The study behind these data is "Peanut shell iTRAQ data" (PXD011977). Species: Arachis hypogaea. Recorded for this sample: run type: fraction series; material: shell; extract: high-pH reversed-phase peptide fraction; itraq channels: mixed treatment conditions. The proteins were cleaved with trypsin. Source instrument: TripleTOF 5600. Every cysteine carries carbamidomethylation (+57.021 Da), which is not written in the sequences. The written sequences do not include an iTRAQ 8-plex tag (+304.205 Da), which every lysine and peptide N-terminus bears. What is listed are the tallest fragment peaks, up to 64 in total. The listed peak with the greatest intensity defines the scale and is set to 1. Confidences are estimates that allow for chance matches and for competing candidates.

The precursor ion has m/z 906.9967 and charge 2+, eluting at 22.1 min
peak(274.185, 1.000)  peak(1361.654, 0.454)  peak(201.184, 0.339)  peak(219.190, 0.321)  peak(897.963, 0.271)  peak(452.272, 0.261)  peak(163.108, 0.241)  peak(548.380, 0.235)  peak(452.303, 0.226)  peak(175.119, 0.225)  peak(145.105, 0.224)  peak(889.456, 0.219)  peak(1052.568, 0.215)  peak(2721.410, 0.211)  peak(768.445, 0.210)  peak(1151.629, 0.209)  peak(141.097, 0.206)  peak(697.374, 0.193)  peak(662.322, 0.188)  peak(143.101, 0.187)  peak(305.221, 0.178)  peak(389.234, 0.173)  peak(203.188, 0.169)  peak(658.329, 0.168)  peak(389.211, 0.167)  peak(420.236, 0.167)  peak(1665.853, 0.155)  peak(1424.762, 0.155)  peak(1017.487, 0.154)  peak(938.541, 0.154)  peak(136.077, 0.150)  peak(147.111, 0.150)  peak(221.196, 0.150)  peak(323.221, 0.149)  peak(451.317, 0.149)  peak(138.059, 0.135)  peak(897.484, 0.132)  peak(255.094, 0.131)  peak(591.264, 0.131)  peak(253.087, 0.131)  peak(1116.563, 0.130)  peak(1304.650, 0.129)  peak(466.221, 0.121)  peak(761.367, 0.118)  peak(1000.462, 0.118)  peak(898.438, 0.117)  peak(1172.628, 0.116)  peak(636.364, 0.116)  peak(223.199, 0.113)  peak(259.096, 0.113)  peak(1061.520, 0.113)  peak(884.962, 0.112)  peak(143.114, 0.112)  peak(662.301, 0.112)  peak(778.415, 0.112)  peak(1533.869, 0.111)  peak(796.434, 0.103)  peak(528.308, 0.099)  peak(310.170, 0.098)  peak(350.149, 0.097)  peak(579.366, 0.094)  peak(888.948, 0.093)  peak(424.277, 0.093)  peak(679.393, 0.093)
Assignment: FGSTVQQVASDDVR (99%)
Modified residues: only the fixed ones; Molecular formula: C70[13C]7H125N22[15N]O27; Precursor mass error: +25.8 ppm; Explained intensity: 39%; Backbone bonds with an ion: 10 of 13; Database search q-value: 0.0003; Protein match: SAC domain-containing protein (Ahy_Scaffold1g107201, A0A444WUZ4); Protein's organism: Arachis hypogaea; Observed mass: 1811.979 Da; Order not shown by the fragments: S3-T4, S10-D11
Peaks accounted for:
ion	m/z
y2	274.19
y13	1361.65
precursor-H2O++	897.96
b1	452.27
y1	175.12
b7	1052.57
a5	768.45
b8	1151.63
b4	697.37
y3	389.21
y9	1017.49
y5	591.26
y10	1116.56
y12	1304.65
y7	761.37
y9-NH3	1000.46
precursor-NH3++	898.44
y6	662.30
b5	796.43
a1	424.28